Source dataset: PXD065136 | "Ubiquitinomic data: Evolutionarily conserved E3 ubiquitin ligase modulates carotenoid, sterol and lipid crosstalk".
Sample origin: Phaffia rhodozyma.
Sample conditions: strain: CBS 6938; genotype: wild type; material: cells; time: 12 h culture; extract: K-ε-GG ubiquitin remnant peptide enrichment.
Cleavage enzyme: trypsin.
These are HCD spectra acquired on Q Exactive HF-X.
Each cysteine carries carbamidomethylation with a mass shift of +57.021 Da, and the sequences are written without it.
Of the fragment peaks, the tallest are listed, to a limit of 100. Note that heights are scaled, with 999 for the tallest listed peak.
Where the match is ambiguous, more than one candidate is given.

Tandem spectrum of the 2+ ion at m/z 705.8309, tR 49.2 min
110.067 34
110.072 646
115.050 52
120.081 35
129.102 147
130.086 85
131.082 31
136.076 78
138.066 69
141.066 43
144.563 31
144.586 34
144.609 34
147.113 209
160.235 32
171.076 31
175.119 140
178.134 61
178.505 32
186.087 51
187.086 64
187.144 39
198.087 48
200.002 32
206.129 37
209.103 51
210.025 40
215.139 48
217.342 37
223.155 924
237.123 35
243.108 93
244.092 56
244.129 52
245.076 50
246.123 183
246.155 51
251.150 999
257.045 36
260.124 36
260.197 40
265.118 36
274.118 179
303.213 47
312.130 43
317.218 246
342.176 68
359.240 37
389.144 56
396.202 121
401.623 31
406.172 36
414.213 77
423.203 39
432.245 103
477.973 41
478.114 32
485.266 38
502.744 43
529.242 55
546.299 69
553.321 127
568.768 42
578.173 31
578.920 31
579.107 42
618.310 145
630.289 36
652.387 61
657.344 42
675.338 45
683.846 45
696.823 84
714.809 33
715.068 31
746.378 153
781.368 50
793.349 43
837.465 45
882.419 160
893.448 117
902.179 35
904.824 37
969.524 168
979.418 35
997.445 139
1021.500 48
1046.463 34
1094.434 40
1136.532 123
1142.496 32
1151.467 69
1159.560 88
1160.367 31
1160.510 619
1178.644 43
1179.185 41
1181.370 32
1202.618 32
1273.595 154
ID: HLYDTYGEDGLK
Confidence: almost certain, 99%
Next best: none
Protein: Molecular chaperone (DnaJ superfamily) (A0A0F7SNK9); Protein positions: 65-76; Protein's organism: Phaffia rhodozyma; Precursor neutral mass: 1409.647 Da; Order taken from the database: G7-E8
Matched peaks: 110.07 is Imm-H, 129.10 is y1-H2O, 130.09 is y1-NH3, 136.08 is Imm-Y, 147.11 is y1, 223.16 is a2, 237.12 is internal-TY-CO, 245.08 is internal-ED, 251.15 is b2, 260.20 is y2, 265.12 is internal-TY, 317.22 is y3, 396.20 is b3-H2O, 414.21 is b3, 432.25 is y4, 529.24 is b4, 618.31 is y6, 630.29 is b5, 696.82 is parent-H2O++, 781.37 is y7, 793.35 is b6, 882.42 is y8, 979.42 is b8, 997.45 is y9, 1094.43 is b9, 1142.50 is y10-H2O, 1151.47 is b10, 1160.51 is y10, 1273.60 is y11